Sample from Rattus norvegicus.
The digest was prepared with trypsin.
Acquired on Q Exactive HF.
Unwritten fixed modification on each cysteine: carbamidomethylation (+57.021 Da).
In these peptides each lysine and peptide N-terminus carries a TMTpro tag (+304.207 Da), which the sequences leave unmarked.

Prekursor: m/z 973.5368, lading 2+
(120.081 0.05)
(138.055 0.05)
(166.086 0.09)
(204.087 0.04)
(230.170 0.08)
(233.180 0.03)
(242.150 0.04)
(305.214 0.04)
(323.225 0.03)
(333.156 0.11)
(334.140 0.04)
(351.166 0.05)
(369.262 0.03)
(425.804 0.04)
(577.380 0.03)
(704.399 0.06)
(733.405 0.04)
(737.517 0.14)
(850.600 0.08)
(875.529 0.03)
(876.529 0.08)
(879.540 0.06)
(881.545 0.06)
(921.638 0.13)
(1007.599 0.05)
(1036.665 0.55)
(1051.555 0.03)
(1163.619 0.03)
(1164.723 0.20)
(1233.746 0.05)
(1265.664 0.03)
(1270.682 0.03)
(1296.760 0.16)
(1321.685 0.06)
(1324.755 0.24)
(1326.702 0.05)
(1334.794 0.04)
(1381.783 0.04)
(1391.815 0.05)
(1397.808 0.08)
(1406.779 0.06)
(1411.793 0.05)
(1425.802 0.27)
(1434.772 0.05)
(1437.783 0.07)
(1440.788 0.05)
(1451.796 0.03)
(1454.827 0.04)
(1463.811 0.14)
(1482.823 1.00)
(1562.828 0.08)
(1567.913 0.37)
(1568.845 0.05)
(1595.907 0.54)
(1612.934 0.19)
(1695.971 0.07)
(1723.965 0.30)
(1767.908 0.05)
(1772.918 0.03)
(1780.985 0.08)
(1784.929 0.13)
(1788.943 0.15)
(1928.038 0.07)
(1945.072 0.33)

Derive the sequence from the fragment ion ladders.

Precursor neutral mass is 1945.059 Da (m/z 973.5368, charge state 2+).

Stepping through the b ions from the N-terminus, beginning from a proton (1.007):
b1 737.517: +736.510 = K(+304.21) with the terminal +304.21
b2 850.600: +113.083 = L/I
b3 921.638: +71.038 = A
b4 1036.665: +115.027 = D
b5 1164.723: +128.058 = Q
b6 1324.755: +160.032 = C(+57.02)
b7 1425.802: +101.047 = T
b8 1482.823: +57.021 = G
b9 1595.907: +113.084 = L/I
b10 1723.965: +128.058 = Q
b11 1780.985: +57.020 = G
Step from the last b ion to MH+ less water: 147.07 = F

Matched peptide: KLADQCTGLQGF. Calculated mass: 1945.059 Da. Note that the steps do not separate L from I.

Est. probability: 0.99
Identified fragments: 166.086 is y1 +F; 351.166 is y3 +QG; 737.517 is b1 +K; 850.600 is b2 +L; 921.638 is b3 +A; 1036.665 is b4 +D; 1164.723 is b5 +Q; 1324.755 is b6 +C; 1425.802 is b7 +T; 1482.823 is b8 +G; 1595.907 is b9 +L; 1723.965 is b10 +Q; 1780.985 is b11 +G; 333.156 is y3-H2O; 334.140 is y3-NH3; 704.399 is b7-H2O 2+; 733.405 is b8-NH3 2+; 1296.760 is a6; 1397.808 is a7; 1454.827 is a8; 1567.913 is a9; 1695.971 is a10; 242.150 is LQ internal; 120.081 is immonium F; 305.214 is cleaved tag